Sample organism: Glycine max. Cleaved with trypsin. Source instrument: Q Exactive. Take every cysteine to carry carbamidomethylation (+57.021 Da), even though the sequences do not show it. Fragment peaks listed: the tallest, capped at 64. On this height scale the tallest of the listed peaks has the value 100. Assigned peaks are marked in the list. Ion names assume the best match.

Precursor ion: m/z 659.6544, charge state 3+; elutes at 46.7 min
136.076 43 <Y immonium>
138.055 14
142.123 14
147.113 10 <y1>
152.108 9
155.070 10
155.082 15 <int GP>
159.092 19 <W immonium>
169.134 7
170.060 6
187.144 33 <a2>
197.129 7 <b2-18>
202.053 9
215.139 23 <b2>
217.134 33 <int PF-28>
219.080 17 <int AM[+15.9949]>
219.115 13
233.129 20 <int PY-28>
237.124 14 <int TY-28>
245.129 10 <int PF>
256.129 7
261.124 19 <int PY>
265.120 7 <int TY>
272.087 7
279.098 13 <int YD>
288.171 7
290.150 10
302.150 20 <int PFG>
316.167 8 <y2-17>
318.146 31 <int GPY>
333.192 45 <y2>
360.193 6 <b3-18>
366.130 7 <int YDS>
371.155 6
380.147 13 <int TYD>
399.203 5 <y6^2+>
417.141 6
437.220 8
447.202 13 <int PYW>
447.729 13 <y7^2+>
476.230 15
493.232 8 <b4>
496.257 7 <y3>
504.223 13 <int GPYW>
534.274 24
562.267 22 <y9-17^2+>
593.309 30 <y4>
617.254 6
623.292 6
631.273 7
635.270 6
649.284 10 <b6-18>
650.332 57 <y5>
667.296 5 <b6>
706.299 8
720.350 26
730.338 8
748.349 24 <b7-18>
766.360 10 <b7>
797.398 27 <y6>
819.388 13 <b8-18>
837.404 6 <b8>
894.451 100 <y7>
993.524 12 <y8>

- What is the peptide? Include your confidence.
  LTYDSSVAM[+15.9949]VPFGPYWK
Confidence: near certain